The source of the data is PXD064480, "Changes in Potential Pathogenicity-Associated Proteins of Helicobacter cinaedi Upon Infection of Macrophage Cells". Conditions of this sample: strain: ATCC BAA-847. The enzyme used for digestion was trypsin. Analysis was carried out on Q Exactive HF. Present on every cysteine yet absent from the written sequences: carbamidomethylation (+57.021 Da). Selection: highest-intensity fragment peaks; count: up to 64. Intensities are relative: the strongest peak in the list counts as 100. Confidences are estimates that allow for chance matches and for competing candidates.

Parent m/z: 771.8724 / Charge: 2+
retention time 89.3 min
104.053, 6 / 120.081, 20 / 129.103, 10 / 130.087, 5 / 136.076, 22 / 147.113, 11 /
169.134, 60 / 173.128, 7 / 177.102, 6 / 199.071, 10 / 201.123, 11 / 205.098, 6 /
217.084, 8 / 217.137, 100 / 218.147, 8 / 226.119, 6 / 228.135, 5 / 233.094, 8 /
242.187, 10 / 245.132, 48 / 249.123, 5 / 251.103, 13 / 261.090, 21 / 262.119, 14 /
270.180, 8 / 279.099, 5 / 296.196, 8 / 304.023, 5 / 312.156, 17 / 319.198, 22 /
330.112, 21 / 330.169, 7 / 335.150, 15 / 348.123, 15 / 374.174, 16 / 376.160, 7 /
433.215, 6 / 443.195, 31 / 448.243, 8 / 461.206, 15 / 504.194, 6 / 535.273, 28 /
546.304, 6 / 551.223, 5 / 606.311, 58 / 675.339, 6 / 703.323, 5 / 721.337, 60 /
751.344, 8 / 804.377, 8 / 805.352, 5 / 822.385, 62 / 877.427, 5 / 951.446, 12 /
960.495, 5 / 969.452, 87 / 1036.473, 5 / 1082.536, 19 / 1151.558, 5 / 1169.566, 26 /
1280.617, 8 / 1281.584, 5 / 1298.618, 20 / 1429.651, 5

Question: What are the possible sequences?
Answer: IMESIFTN[Deamidated]ASETAK [high, 99%]

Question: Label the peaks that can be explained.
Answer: 147.11 [y1], 218.15 [y2], 319.20 [y3], 448.24 [y4], 535.27 [y5], 606.31 [y6], 721.34 [y7], 822.39 [y8], 969.45 [y9], 1082.54 [y10], 1169.57 [y11], 1298.62 [y12], 1429.65 [y13], 245.13 [b2], 374.17 [b3], 461.21 [b4], 129.10 [y1-H2O], 130.09 [y1-NH3], 201.12 [y2-NH3], 703.32 [y7-H2O], 804.38 [y8-H2O], 805.35 [y8-NH3], 951.45 [y9-H2O], 1151.56 [y11-H2O], 1281.58 [y12-NH3], 443.20 [b4-H2O], 217.14 [a2], 433.22 [a4], 199.07 [int ES-H2O], 217.08 [int ES], 233.09 [int ME-CO], 249.12 [int FT], 261.09 [int ME], 312.16 [int ESI-H2O], 330.11 [int MES-H2O], 330.17 [int ESI], 348.12 [int MES], 104.05 [imm(M)], 120.08 [imm(F)]

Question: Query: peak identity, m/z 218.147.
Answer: The signal at m/z 218.147 corresponds to y2, namely the last 2 residues (AK), charge 1+.

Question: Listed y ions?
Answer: y1, y2, y3, y4, y5, y6, y7, y8, y9, y10, y11, y12 and y13.

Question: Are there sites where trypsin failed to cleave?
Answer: It has none.